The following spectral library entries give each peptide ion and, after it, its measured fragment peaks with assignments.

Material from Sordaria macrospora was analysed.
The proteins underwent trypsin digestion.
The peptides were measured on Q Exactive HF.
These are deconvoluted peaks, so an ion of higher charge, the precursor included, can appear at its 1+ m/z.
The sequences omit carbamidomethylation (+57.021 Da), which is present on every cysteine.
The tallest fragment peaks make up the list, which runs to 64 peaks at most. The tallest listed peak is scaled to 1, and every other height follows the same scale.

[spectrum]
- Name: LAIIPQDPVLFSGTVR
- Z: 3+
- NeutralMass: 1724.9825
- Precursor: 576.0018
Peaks
120.081  1.000 (Imm-F) | 129.054  0.072 | 129.102  0.088 | 133.086  0.081 | 147.113  0.085 | 157.134  0.328 (a2) | 169.133  0.222 (int. PV-28) | 175.120  0.302 (y1) | 185.129  0.551 (b2) | 197.128  0.084 (int. PV) |
199.181  0.109 | 226.119  0.263 (int. PQ) | 233.166  0.081 | 244.093  0.068 (int. QD) | 253.192  0.091 | 298.214  0.616 (b3) | 305.078  0.121 | 341.147  0.929 (int. PQD) | 432.255  0.149 (y4) | 447.812  0.062 |
519.287  0.428 (y5) | 537.266  0.089 (int. PQDPV) | 666.359  0.568 (y6) | 779.439  0.391 (y7) | 780.431  0.081 | 975.546  0.071 (y9) | 976.549  0.073 (y9+i) | 1547.724  0.257
Match confidence: firm, 99%